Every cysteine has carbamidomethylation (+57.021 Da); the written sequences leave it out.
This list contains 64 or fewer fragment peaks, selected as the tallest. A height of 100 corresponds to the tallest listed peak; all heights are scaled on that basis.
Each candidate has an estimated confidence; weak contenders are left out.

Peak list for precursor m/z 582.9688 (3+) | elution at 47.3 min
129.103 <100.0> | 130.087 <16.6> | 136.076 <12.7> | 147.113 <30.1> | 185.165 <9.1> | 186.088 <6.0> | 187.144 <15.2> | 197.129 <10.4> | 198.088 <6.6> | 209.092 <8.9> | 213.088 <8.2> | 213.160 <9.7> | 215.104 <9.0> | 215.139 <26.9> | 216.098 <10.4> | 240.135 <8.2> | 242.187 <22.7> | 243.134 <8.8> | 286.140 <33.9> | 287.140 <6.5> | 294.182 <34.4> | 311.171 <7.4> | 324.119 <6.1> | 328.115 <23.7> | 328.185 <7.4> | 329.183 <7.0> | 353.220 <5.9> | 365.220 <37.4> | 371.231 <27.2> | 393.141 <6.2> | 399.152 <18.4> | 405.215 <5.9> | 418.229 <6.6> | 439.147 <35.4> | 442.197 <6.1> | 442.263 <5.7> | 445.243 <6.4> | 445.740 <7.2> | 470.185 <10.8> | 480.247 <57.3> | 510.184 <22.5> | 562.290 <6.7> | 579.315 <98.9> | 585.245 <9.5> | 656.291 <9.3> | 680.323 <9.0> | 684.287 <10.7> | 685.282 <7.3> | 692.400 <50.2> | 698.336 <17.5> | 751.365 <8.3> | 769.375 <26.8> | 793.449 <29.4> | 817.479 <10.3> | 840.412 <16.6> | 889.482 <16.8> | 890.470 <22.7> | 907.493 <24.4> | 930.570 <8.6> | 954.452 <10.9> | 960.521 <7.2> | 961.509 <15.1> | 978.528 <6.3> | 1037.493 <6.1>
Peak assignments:
147.113 → y_1
294.182 → y_2
365.220 → y_3
480.247 → y_4
579.315 → y_5
692.400 → y_6
793.449 → y_7
907.493 → y_8
978.528 → y_9
242.187 → b_2
371.231 → b_3
698.336 → b_6
769.375 → b_7
840.412 → b_8
954.452 → b_9
129.103 → y_1-18
130.087 → y_1-17
562.290 → y_5-17
889.482 → y_8-18
890.470 → y_8-17
445.243 → y_8-18^2+
445.740 → y_8-17^2+
960.521 → y_9-18
961.509 → y_9-17
353.220 → b_3-18
680.323 → b_6-18
751.365 → b_7-18
1037.493 → b_10-18
185.165 → int. LV-28
186.088 → int. AN
187.144 → int. TL-28
197.129 → int. TL-18
198.088 → int. NT-18
213.088 → int. PD
213.160 → int. LV
215.104 → int. VD
215.139 → int. TL
216.098 → int. NT
286.140 → int. VDA
311.171 → int. NTL-18
328.115 → int. PDD
328.185 → int. LVD
329.183 → int. NTL
399.152 → int. PDDA
Possible peptides:
* LKEPDDAANTLVDAFK, 99%
Modifications: none
Mass error: +0.6 ppm
Cleavages seen: 12 of 15
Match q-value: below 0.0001
Precursor neutral mass: 1745.885 Da

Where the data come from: The sample analysed here came from Fusarium graminearum. The sample: extract: stress granule-enriched fraction. Protease for the digest: trypsin. Run on Q Exactive.